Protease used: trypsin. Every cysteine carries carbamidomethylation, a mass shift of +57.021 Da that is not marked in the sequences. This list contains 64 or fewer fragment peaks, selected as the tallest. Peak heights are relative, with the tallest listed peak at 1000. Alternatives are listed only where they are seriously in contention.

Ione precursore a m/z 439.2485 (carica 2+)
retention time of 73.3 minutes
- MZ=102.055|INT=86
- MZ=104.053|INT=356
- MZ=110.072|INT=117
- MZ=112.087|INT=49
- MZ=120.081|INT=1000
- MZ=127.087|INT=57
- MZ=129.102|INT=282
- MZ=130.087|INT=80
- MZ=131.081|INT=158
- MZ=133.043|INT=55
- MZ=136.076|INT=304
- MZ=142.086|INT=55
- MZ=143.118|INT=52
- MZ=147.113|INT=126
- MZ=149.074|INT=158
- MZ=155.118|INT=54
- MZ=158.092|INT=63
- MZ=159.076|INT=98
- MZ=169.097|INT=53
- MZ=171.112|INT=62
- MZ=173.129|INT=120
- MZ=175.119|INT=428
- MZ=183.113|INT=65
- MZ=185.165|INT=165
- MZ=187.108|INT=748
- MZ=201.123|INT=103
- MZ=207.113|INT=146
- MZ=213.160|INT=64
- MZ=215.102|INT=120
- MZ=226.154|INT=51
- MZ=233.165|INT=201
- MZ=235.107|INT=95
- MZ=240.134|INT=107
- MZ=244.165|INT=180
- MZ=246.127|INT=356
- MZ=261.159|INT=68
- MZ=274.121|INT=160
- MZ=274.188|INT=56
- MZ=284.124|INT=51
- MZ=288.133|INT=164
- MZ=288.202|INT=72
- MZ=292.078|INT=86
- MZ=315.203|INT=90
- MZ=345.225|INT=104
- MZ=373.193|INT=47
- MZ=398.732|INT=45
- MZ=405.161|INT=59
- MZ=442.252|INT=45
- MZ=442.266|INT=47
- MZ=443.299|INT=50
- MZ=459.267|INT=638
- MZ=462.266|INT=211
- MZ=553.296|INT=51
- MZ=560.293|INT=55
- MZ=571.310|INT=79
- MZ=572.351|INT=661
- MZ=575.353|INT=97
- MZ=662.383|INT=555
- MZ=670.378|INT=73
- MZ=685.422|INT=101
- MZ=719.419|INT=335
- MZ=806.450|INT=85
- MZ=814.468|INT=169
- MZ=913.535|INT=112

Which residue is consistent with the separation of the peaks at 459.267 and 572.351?
The peaks are 113.084 apart, matching leucine or isoleucine (L/I) with residue mass 113.084.

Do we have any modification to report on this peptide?
None.

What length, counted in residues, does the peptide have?
Number of residues: 8.

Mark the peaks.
{"y1 +R": 175.119, "y2 +V": 274.188, "y3 +A": 345.225, "y4 +N": 459.267, "y5 +L": 572.351, "y6 +F": 719.419, "y7 +S": 806.450, "b2 +AS": 159.076, "y1-NH3": 158.092, "b3-H2O": 288.133, "a2": 131.081, "imm(R-NH3)": 112.087, "imm(F)": 120.081}

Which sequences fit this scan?
ASFLNAVR, probability 99%
Looks chimeric with: MCLVEIEKAPK (3+, m/z 439.90): y1 147.113, y2 244.165, b2 292.078, y3 315.203, b3 405.161, y4 443.299, y6 685.422, y7 814.468, y8 913.535